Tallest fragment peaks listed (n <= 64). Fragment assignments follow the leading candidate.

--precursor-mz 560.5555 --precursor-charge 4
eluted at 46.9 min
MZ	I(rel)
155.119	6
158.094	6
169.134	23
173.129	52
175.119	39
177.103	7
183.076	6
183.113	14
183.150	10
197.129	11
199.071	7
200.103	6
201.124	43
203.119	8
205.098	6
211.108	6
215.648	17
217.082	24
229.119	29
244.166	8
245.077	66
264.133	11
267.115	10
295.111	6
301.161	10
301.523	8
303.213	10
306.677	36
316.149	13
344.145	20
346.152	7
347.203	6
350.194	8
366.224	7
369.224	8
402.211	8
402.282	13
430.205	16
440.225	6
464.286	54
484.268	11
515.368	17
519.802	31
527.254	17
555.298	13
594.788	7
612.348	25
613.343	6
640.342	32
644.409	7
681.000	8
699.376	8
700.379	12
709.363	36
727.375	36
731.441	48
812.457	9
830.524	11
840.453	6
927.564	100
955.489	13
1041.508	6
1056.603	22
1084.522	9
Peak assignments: y1-NH3 at 158.094; internal PV-CO at 169.134; internal IS-CO at 173.129; y1 at 175.119; internal IS-H2O at 183.113; internal PV at 197.129; internal SE-H2O at 199.071; internal IS at 201.124; internal SE at 217.082; internal LD at 229.119; internal DE at 245.077; b5^2 at 264.133; b3 at 301.161; y2 at 303.213; internal SLD at 316.149; internal DEV at 344.145; y6^2 at 366.224; a4 at 402.211; y3 at 402.282; b4 at 430.205; internal GREP at 440.225; y8^2 at 464.286; y4 at 515.368; y9-H2O^2 at 519.802; b5 at 527.254; a6 at 612.348; b6 at 640.342; y5 at 644.409; a7 at 699.376; y12^2 at 700.379; b7-H2O at 709.363; b7 at 727.375; y6 at 731.441; b8 at 840.453; y8 at 927.564; b9 at 955.489; y9 at 1056.603; b10 at 1084.522
Top candidate: SGREPISLDEVEPVSEIVKR
Conf.: 50%
Alternative assignments: SGREPISIDEVEPVSEIVKR (50%)

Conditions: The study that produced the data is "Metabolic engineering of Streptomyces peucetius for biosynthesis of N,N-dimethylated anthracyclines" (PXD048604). Sampled organism(s): Streptomyces peucetius subsp. caesius. Proteins were subjected to digestion with trypsin. Recorded with HCD fragmentation (instrument: Q Exactive HF).